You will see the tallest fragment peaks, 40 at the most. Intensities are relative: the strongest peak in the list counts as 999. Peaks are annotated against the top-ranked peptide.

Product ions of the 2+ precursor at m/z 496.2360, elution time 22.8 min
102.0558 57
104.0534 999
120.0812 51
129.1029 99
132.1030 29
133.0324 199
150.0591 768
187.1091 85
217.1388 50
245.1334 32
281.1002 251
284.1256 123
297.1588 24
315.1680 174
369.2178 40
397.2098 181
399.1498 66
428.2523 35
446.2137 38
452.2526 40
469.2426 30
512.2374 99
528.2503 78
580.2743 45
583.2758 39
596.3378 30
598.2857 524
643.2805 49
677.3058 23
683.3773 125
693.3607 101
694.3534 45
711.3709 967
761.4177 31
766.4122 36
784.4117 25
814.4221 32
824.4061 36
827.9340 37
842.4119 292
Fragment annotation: 104.0534 [imm(M)]; 711.3709 [b7]; 150.0591 [y1]; 598.2857 [b6]; 842.4119 [b8]; 281.1002 [y2]; 397.2098 [internal PGEL]; 315.1680 [b3]; 683.3773 [a7]; 284.1256 [internal ADP]; 693.3607 [b7-H2O]; 528.2503 [internal PGELM]; 399.1498 [internal DPGE]; 102.0558 [imm(E)]; 217.1388 [internal LM-CO]; 580.2743 [b6-H2O]; 824.4061 [b8-H2O]; 814.4221 [a8]; 245.1334 [internal LM]; 469.2426 [b5]; 297.1588 [b3-H2O]; 677.3058 [y6]
Shortlist:
  KADPGELMM: 0.99
Intensity explained: 83%; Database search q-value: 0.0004; Observed mass: 990.457 Da; Specificity: one end was not made by the enzyme; Order not fixed by the main ion series: K1-D3, P4-G5

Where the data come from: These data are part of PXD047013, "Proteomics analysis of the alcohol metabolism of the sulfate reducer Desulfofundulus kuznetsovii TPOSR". The analysed material came from Desulfofundulus sp. TPOSR. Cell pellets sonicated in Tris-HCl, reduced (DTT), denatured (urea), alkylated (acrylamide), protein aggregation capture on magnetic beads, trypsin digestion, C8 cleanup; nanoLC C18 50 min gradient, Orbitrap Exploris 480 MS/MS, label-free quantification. The sample: strain: TPOSR (DSM 110707); genome: GCF_011393055.1; material: cells; time: mid-exponential phase. The enzyme used for digestion was trypsin. Setup: Orbitrap Exploris 480, HCD.